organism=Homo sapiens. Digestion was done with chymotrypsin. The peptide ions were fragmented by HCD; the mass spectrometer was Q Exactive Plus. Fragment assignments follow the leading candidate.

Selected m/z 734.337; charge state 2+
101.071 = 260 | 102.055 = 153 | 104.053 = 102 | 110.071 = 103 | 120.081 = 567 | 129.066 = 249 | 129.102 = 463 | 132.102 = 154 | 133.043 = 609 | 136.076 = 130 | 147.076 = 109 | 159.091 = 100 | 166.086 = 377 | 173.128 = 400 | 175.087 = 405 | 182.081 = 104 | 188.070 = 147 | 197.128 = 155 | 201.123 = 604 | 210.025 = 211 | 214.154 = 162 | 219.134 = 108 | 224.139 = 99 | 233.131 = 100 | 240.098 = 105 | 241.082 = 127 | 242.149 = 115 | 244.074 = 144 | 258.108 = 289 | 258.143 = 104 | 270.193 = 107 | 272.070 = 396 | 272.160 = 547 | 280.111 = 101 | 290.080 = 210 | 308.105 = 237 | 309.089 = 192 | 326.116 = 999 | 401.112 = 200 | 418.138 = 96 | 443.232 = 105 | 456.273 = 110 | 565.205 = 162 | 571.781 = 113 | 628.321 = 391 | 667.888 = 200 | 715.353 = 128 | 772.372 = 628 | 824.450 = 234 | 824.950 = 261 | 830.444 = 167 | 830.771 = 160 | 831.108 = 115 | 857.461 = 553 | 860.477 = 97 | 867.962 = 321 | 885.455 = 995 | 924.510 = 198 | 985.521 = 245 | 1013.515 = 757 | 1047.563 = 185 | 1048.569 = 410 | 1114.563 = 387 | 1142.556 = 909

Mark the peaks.
y1 +F 166.09, y2 +C[+57.0215] 326.12, b2 +RL 270.19, b3 +W 456.27, b5 +GD 628.32, b6 +S 715.35, b7 +G 772.37, b8 +I 885.46, b8++ 443.23, b9 +Q 1013.52, b10 +E 1142.56, b10++ 571.78, y2-H2O 308.11, y4-H2O 565.21, a8 857.46, a9 985.52, a10 1114.56, internal SGI 258.14, internal QEC[+57.0215] 418.14, immonium Q 101.07, immonium E 102.06, immonium F 120.08, immonium C(cam) 133.04, immonium W 159.09

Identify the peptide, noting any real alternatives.
RLWGDSGIQEC[+57.0215]F
Match confidence: 0.99